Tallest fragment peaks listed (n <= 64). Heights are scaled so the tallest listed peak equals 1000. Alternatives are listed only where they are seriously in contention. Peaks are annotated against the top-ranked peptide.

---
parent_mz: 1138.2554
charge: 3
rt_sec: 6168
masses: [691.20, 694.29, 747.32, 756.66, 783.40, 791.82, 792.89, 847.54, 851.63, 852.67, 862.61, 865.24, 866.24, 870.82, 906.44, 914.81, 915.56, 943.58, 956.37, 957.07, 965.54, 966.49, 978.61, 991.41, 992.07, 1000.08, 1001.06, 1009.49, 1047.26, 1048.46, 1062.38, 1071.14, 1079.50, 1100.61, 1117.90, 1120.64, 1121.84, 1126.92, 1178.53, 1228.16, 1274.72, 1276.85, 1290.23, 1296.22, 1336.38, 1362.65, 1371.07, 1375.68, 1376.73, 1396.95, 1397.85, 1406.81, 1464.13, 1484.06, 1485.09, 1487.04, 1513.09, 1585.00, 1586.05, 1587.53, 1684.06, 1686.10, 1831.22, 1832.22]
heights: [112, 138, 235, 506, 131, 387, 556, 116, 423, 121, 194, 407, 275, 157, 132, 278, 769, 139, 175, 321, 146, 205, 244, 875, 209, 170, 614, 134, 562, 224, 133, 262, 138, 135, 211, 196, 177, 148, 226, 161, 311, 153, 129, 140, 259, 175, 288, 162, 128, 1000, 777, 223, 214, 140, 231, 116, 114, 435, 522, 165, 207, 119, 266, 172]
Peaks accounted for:
1396.95 y(14)
1484.06 y(15) +S
1585.00 y(16) +T
792.89 y(16)++
1684.06 y(17) +V
1831.22 y(18) +F
747.32 b(6)
862.61 b(7) +D
756.66 b(13)++
791.82 b(14)++ +A
965.54 b(17)++ +FVT
1178.53 b(21)++
1228.16 b(22)++ +V
1371.07 b(25)++ +TAL
1000.08 b(18)-H2O++
1397.85 y(14) isotope
1586.05 y(16) isotope
1832.22 y(18) isotope
Top hit: (+57.02)-NFTGRNDANPETHAFVTSPEIVTALAIAGTLK (25%); else NFTGRND(+57.02)ANPETHAFVTSPEIVTALAIAGTLK (5%)
Observed mass: 3411.744 Da

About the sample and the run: The sample derives from Mus musculus. Experimental condition: strain: C57BL/6J; material: soleus muscle; treatment: hypergravity. Peptides were produced with trypsin as the protease. The mass spectrometer was LTQ Orbitrap Elite. Fragments were measured at unit resolution, so match them within 0.5 m/z.